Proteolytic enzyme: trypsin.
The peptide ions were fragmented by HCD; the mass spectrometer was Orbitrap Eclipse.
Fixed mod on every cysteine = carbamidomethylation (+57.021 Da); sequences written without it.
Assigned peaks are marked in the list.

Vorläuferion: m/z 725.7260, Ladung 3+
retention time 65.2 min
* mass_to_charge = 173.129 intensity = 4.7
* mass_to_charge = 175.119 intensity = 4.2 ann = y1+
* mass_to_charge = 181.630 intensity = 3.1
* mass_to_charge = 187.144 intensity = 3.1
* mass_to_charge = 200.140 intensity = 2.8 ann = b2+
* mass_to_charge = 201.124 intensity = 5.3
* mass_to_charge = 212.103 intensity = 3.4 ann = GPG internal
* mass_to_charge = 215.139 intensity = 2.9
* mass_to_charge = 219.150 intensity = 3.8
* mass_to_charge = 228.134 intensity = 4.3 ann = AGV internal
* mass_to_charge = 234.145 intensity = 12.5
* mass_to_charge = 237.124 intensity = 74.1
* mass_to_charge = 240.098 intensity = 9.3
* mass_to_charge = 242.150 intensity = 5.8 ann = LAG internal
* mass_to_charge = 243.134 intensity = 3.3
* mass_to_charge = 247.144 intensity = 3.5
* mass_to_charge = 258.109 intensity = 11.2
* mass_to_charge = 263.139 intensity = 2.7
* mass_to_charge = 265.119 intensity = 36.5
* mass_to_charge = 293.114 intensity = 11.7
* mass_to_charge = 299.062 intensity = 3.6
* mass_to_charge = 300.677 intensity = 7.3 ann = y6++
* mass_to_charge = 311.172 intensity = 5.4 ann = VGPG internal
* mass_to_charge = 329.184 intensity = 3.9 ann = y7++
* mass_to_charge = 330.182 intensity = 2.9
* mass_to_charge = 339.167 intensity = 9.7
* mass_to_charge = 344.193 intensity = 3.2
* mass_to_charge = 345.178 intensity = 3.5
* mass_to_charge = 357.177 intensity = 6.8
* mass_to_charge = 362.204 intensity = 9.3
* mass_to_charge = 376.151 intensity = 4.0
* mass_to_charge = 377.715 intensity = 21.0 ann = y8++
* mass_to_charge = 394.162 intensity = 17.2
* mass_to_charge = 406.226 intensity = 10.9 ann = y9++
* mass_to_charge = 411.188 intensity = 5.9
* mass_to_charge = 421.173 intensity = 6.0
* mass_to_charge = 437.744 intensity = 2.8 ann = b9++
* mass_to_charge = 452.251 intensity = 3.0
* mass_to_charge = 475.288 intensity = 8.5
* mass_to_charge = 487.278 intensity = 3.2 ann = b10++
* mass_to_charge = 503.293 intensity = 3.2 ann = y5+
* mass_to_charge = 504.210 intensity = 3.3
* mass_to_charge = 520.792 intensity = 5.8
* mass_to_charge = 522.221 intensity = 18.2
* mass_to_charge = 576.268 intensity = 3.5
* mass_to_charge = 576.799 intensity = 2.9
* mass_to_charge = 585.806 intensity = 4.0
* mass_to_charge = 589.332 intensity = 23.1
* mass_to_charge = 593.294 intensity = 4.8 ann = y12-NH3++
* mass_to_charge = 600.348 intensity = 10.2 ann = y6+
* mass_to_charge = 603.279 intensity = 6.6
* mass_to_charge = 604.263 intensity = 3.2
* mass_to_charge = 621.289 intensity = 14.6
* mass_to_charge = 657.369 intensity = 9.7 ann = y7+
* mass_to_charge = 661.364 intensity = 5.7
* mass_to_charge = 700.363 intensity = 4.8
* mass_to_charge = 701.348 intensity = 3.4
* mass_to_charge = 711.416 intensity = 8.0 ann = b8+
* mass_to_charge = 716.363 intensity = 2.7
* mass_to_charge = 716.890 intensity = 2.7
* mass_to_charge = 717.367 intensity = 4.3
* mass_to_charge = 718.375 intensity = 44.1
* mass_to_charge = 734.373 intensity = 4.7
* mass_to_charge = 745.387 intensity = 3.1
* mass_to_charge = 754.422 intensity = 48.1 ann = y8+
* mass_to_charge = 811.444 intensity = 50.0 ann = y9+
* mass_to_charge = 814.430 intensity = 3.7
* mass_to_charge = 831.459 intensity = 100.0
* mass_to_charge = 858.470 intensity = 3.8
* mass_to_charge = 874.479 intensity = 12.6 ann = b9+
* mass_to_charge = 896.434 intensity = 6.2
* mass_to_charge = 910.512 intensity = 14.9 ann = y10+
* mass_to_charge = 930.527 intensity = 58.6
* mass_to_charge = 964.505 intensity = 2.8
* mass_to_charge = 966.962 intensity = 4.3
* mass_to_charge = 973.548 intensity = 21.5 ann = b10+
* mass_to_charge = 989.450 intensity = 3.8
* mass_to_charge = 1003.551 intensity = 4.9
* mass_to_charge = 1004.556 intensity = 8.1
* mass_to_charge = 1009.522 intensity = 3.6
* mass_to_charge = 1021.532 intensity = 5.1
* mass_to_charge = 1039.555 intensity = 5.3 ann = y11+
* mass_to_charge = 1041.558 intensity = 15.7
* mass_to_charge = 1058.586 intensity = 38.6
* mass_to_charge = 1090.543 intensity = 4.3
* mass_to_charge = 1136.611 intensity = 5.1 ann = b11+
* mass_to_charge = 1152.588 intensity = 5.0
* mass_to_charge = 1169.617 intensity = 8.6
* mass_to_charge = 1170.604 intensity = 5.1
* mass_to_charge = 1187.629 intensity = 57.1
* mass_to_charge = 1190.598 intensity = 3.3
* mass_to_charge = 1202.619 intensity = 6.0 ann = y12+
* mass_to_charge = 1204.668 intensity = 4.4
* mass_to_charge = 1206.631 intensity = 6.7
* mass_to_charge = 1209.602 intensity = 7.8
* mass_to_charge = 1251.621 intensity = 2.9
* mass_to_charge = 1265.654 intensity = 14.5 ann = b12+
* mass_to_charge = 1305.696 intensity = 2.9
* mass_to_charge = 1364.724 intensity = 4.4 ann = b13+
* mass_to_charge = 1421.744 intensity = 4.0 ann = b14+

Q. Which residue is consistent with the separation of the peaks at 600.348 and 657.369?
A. The distance between the peaks is 57.021, which fits the residue mass of glycine (G), 57.021.

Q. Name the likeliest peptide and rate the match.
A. KAGNLAGVYVYEVGPGPGGITR - 0.98

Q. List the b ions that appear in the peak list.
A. b2, b8, b9, b10, b11, b12, b13 and b14.

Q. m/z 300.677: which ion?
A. That's y6++ at m/z 300.677, in other words the last 6 residues (PGGITR), charge 2+.

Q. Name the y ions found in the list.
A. y1, y5, y6, y7, y8, y9, y10, y11 and y12.

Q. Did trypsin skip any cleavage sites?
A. 1 in total, after K1.